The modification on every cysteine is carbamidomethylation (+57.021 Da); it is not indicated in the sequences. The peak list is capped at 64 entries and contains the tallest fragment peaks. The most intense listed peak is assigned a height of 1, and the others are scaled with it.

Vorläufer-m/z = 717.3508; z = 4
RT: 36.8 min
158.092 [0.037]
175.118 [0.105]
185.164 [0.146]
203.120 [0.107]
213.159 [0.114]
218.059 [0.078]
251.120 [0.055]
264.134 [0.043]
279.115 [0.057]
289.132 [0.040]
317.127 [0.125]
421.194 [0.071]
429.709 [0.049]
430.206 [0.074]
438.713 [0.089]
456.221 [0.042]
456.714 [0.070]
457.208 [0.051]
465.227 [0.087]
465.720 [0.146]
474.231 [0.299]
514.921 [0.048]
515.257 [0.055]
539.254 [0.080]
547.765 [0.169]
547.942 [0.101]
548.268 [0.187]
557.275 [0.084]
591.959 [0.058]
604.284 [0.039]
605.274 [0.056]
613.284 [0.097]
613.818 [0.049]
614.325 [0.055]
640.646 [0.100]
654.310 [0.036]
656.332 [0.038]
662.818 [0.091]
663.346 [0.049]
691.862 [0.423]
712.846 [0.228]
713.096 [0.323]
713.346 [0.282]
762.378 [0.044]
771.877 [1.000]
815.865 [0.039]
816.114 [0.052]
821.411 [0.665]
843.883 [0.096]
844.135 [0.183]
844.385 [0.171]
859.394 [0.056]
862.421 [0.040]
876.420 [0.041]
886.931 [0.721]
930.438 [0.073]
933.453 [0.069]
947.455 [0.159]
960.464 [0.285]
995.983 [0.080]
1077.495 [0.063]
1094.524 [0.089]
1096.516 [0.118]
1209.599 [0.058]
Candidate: QYKPSASNAFMVCGVLYATRTMNTR, secure, 99%
Share of listed intensity explained: 87% | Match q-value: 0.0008 | Precursor neutral mass: 2865.374 Da
Peak annotations: 158.092 -> y1-NH3; 175.118 -> y1; 185.164 -> int(VL-CO); 213.159 -> int(VL); 218.059 -> int(CG); 251.120 -> int(FM-CO); 264.134 -> a2; 279.115 -> int(FM); 317.127 -> int(VCG); 429.709 -> b8-H2O^2; 438.713 -> b8^2; 465.227 -> b9-H2O^2; 465.720 -> b9-NH3^2; 474.231 -> b9^2; 514.921 -> y13^3; 515.257 -> y13^3+i; 539.254 -> b10-NH3^2; 547.765 -> b10^2; 547.942 -> y14^3; 548.268 -> y9-H2O^2; 557.275 -> y9^2; 604.284 -> y5-H2O; 605.274 -> y5-NH3; 613.284 -> b11^2; 613.818 -> y10^2; 614.325 -> y10^2+i; 640.646 -> y16^3; 654.310 -> b12-NH3^2; 662.818 -> b12^2; 663.346 -> y11^2; 691.862 -> y12^2; 712.846 -> precursor-H2O^4; 713.096 -> precursor-NH3^4; 713.346 -> precursor-NH3^4+i; 762.378 -> b7; 771.877 -> y13^2; 821.411 -> y14^2; 859.394 -> b8-NH3; 862.421 -> y7-NH3; 876.420 -> b8; 886.931 -> y15^2; 933.453 -> y8-NH3; 947.455 -> b9; 960.464 -> y16^2; 995.983 -> y17^2; 1077.495 -> b10-NH3; 1094.524 -> b10; 1096.516 -> y19^2; 1209.599 -> y10-NH3

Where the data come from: Peptides were produced with trypsin as the protease. Fragmentation by HCD.